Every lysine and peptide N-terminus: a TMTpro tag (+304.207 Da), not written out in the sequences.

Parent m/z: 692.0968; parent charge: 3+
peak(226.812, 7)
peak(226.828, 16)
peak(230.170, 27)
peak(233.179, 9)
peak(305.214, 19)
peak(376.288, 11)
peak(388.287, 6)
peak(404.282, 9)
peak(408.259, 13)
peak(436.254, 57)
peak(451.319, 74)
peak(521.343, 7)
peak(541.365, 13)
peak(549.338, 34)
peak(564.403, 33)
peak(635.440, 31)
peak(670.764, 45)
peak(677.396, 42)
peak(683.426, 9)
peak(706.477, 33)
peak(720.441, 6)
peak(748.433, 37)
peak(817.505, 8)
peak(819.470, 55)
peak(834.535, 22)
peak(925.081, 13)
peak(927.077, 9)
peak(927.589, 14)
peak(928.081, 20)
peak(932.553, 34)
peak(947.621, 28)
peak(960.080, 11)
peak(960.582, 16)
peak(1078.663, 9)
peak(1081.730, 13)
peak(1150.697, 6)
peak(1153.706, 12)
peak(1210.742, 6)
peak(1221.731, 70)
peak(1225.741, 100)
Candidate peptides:
* VM(+15.99)SLLEPTKK, likely
* ELKEM(+15.99)LAALK, long shot
The fragments do not clearly separate these candidates.
Fragment annotation under the best match: 451.319 = y1 | 670.764 = parent-CH4SO³⁺ | 305.214 = cleaved tag | 541.365 = y4²⁺ | 1081.730 = y4 | 376.288 = a1 | 404.282 = b1

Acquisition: The protease used was trypsin. The peptides were measured on Orbitrap Fusion Lumos.